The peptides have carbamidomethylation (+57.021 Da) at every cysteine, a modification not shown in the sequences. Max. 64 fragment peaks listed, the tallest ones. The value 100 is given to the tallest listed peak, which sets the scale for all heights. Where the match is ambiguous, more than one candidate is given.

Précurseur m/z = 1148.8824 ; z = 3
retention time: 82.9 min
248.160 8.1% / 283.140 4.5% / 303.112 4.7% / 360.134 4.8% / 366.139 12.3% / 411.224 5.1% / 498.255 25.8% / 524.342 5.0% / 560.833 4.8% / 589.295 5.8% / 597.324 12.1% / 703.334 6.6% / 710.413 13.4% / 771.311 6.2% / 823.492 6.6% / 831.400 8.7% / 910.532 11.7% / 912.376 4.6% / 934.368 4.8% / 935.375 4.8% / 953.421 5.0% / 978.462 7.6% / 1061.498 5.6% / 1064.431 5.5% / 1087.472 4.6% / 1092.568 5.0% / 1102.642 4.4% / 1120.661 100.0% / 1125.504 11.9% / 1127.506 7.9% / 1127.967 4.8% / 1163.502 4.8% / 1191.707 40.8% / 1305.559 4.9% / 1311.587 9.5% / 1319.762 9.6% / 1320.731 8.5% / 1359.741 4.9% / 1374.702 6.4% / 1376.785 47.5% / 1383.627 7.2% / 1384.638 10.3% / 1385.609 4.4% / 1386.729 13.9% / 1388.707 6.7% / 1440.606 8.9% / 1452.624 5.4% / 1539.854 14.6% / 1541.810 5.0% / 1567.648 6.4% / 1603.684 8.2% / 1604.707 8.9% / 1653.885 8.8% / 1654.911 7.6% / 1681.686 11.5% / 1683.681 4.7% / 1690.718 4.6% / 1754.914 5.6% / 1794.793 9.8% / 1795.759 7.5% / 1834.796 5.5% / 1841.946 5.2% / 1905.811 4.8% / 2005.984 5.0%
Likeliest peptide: PKEYANQFM[Oxidation]WEYSTNYGQAPLSLLVSYTK - very likely, 95%
Mass error: -3.8 ppm | Matched intensity: 66% | Cleavages seen: 22 of 28 | Protein match: Vitamin D-binding protein (GC, P02774) | Residues: 152-180 | Protein's organism: Homo sapiens | Neutral mass: 3443.625 Da | Peptide ends: one end was not made by the enzyme | Residues whose order the peaks leave open: P1-A5, P20-L21, T28-K29
Fragment ions: 248.160 y2, 411.224 y3, 498.255 y4, 524.342 int PLSLL, 560.833 y10++, 589.295 b5, 597.324 y5, 703.334 b6, 710.413 y6, 823.492 y7, 831.400 b7, 910.532 y8, 953.421 b15++, 978.462 b8, 1061.498 b9-CH4SO, 1102.642 y10-H2O, 1120.661 y10, 1125.504 b9, 1191.707 y11, 1311.587 b10, 1319.762 y12, 1359.741 y13-NH3, 1376.785 y13, 1440.606 b11, 1539.854 y14, 1603.684 b12, 1653.885 y15, 1690.718 b13, 1754.914 y16, 1841.946 y17, 1905.811 b15

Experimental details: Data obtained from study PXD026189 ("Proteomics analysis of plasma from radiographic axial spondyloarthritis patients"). The origin of the sample is Homo sapiens. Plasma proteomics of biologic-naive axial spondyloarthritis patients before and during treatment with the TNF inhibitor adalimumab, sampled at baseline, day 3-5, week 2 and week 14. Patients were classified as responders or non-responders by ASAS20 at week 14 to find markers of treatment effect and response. Sample conditions: material: depleted plasma; treatment: adalimumab; clinical group: axial spondyloarthritis, responder. The protease used was trypsin. MS used: Q Exactive HF.